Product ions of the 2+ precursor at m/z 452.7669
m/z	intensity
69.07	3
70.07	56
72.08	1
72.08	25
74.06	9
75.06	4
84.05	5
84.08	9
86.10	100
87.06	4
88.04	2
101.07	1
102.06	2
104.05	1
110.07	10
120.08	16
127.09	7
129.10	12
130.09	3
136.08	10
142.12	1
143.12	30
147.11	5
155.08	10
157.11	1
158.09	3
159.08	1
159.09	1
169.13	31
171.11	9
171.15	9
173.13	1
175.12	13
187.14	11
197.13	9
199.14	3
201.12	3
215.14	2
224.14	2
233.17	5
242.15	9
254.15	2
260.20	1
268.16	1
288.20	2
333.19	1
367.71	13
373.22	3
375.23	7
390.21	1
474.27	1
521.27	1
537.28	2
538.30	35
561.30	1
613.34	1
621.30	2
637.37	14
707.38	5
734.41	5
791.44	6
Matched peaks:
175.12 y(1)
288.20 y(2)
375.23 y(3)
538.30 y(4)
637.37 y(5)
367.71 y(6)++
791.44 y(7)
171.11 b(2)
268.16 b(3)
157.11 y(1)-H2O
158.09 y(1)-NH3
521.27 y(4)-NH3
143.12 a(2)
127.09 GP-CO internal
155.08 GP internal
169.13 PV-CO internal
173.13 SI-CO internal
197.13 PV internal
201.12 SI internal
254.15 GPV internal
70.07 P immonium
72.08 V immonium
86.10 L/I immonium
136.08 Y immonium
Likeliest peptide: LGPVYSIR 0.99
Chemical formula: C42H69N11O11
Calculated mass: 903.5178 Da
Precursor neutral mass: 903.519 Da
Order taken from the database: none

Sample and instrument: The digestion used trypsin. Run on Q Exactive HF, fragmented with HCD.